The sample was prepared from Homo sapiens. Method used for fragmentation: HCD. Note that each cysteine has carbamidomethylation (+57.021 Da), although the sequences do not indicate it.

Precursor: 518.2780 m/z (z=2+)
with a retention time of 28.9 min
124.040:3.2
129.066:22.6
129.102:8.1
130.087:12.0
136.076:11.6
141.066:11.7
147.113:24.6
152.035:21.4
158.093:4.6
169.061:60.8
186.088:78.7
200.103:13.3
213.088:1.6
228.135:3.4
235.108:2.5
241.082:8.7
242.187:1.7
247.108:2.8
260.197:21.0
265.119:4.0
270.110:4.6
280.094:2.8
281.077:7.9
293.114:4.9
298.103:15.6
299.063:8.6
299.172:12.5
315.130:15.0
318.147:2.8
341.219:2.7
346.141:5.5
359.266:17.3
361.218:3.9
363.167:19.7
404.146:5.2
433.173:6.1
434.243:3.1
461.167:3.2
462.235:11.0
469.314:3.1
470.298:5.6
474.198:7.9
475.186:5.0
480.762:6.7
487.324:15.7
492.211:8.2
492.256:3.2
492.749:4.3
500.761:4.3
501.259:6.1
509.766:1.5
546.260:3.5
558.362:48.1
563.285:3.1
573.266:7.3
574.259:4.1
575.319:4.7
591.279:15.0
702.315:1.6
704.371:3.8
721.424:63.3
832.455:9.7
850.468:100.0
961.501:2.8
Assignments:
129.102 y(1)-H2O
130.087 y(1)-NH3
136.076 imm Y
147.113 y(1)
158.093 a(2)
169.061 b(2)-NH3
186.088 b(2)
200.103 int. AQ
228.135 int. QV
235.108 int. YA
242.187 y(2)-H2O
260.197 y(2)
265.119 int. EY-CO
293.114 int. EY
298.103 b(3)-NH3
299.172 int. AQV
315.130 b(3)
341.219 int. QVI
359.266 y(3)
361.218 y(6)^2+
363.167 int. YAQ
461.167 b(4)-NH3
462.235 int. YAQV
469.314 y(4)-H2O
470.298 y(4)-NH3
480.762 y(8)-H2O^2+
487.324 y(4)
492.211 int. QEYA
509.766 precursor-NH3^2+
558.362 y(5)
721.424 y(6)
832.455 y(7)-H2O
850.468 y(7)
961.501 y(8)-NH3
Likeliest peptide: GQEYAQVIK, 99%
Formula: C46H74N12O15
Theoretical neutral mass: 1034.5397 Da
Precursor error: +1.7 ppm
Cleavages seen: 7 of 8
Measured neutral mass: 1034.541 Da